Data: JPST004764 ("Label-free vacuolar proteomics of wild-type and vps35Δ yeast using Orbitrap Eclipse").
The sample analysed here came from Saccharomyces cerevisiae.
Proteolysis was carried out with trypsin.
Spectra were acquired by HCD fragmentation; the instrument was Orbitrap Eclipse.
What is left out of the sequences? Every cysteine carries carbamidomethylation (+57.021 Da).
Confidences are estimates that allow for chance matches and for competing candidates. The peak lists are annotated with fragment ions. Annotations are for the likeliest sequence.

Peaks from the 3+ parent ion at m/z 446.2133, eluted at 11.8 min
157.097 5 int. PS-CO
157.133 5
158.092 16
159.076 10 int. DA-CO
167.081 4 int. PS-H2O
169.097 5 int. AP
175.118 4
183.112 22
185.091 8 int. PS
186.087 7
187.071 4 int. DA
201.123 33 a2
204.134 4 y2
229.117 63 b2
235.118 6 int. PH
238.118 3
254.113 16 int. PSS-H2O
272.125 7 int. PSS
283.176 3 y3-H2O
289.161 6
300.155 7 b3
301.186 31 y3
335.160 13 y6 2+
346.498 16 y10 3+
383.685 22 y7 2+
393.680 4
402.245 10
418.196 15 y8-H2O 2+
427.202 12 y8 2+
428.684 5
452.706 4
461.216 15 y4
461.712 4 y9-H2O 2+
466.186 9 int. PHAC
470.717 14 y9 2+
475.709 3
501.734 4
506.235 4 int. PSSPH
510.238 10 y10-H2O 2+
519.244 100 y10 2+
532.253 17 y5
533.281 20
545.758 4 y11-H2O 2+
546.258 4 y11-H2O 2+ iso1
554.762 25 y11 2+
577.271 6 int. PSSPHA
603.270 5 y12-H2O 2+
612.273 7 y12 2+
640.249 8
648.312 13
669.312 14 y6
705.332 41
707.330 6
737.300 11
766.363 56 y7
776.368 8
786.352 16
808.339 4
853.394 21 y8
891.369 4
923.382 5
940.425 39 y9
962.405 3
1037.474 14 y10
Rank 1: LDAPSSPHACPGK
Estimated confidence: very strong
PTMs: only the fixed ones
Calculated monoisotopic mass: 1335.6241 Da
Error: -4.5 ppm
Cleavages seen: 11 of 12
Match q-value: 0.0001
Organism: Saccharomyces cerevisiae
Measured neutral mass: 1335.618 Da
Order not shown by the fragments: G12-K13
Likely also present: NAGDMINR, charge 2, m/z 445.71; its peaks: y1 175.118, b2 186.087, y2 289.161, y3 402.245, y4 533.281, y5 648.312, y6 705.332, y7 776.368